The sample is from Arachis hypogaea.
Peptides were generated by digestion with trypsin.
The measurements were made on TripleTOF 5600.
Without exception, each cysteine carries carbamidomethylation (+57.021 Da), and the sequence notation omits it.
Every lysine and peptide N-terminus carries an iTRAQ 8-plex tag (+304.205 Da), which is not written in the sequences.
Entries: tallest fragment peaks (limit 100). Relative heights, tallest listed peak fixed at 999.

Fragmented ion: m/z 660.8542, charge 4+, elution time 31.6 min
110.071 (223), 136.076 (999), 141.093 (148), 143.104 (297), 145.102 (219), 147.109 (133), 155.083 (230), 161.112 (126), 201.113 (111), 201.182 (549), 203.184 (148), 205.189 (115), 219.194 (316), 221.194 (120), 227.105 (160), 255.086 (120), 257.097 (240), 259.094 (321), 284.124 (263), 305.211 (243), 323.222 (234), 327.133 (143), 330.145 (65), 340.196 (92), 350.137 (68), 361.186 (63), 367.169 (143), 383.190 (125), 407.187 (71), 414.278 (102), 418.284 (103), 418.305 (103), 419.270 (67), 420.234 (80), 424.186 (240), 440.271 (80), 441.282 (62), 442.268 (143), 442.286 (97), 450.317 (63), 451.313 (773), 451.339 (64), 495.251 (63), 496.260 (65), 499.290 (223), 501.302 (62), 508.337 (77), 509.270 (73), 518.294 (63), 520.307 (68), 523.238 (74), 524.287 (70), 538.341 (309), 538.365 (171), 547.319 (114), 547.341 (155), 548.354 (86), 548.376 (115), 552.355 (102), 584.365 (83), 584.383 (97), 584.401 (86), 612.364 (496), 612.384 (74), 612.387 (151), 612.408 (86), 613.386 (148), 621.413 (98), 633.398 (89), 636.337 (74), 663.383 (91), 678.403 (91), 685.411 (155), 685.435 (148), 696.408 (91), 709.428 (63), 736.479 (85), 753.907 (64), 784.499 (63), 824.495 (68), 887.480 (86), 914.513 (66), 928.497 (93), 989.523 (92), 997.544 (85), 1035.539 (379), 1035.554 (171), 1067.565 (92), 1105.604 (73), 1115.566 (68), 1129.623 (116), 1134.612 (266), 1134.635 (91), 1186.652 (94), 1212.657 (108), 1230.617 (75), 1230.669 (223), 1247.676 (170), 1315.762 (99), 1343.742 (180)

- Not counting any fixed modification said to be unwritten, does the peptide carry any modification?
  No reportable modification.

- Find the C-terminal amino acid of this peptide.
  Lysine, symbol K.

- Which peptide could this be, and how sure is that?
  1) HGLPPGDGVLYYPGEVFSK (0.99)

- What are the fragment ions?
  y1 451.313 | y2 538.341 | y3 685.411 | y4 784.499 | y8 1230.669 | y10^2 753.907 | b1 442.268 | b2 499.290 | b3 612.384 | b4 709.428 | b8 1035.554 | b9 1134.612 | b10 1247.676 | y8-18 1212.657 | b8-18^2 509.270 | a1 414.278 | a3 584.383 | int(PGE) 284.124 | int(PGEV) 383.190 | int(YYP) 424.186 | imm H 110.071 | imm Y 136.076 | whole tag 305.211

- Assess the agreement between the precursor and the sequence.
  Expected m/z 660.8625; deviation -12.6 ppm.

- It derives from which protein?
  Uncharacterized protein (Ahy_A07g034437, A0A445CBU8), residues 601 to 619 (not unique: other genes encoding it, 1).